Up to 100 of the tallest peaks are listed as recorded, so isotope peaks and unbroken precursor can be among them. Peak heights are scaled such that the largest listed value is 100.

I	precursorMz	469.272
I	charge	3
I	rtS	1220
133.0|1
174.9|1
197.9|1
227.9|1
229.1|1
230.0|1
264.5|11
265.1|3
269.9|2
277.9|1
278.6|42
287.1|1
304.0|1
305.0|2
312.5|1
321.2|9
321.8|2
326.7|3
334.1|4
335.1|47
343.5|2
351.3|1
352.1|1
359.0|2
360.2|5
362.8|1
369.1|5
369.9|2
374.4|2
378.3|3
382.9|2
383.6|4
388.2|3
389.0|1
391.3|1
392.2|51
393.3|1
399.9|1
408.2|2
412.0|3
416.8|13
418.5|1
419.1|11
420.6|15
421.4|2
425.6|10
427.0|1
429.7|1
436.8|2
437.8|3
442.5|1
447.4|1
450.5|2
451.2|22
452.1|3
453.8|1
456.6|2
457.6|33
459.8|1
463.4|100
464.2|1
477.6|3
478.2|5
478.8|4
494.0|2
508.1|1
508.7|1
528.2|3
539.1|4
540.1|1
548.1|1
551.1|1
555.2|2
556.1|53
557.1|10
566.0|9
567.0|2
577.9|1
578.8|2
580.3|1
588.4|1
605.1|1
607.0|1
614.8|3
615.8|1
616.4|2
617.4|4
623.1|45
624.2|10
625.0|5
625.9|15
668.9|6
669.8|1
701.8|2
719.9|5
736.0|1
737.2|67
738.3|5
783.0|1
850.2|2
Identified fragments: y1 +K[TMTpro] (451.2) | y2 +D (566.0) | y3 +G (623.1) | y4 +N (737.2) | y4++ (369.1) | y5++ +L (425.6) | y6++ +H (494.0) | b1 +[TMTpro]-N (419.1) | b2 +H (556.1) | b2++ (278.6) | b3++ +L (335.1) | b4++ +N (392.2) | b5++ +G (420.6) | b6++ +D (478.2) | b2-NH3 (539.1) | a2 (528.2) | y5-H2O++ or y5-NH3++ (416.8) | precursor-H2O+++ (463.4) | y1 iso1 (452.1) | b2-NH3 iso1 (540.1) | b2 iso1 (557.1) | y2 iso1 (567.0) | y3 iso1 (624.2) | y4 iso1 (738.3)
Peptide: [TMTpro]-NHLNGDK[TMTpro]
Posterior probability: 99%
Modified residues: a TMTpro tag on the N-terminus and a TMTpro tag on K7; Elemental formula: C48[13C]14H102N14[15N]4O18; Backbone bonds with an ion: 6 of 6; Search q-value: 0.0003; Residues the ladder does not order: none

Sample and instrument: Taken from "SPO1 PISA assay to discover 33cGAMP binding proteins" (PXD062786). Source organism: Bacillus phage SPO1. The study asks which proteins in Bacillus phage SPO1-infected cell lysate bind the bacterial immune signal 3′3′-cGAMP, as part of discovering the anti-CBASS protein Acb4. Lysates were incubated with buffer, 3′3′-cGAMP or 3′3′-cGG, heated across a temperature gradient, and the soluble proteins were compared by TMT-multiplexed proteome integral solubility alteration (PISA) proteomics. Conditions of this sample: material: phage-infected cell lysate; extract: soluble protein after heat treatment (PISA); multiplexed conditions: buffer control, 3′3′-cGAMP 200 µM, 3′3′-cGG 200 µM; heat gradient 48–58 °C. The proteins were cleaved with trypsin. Run on Orbitrap Eclipse, fragmented with CID. Fragment tolerance: 0.5 m/z.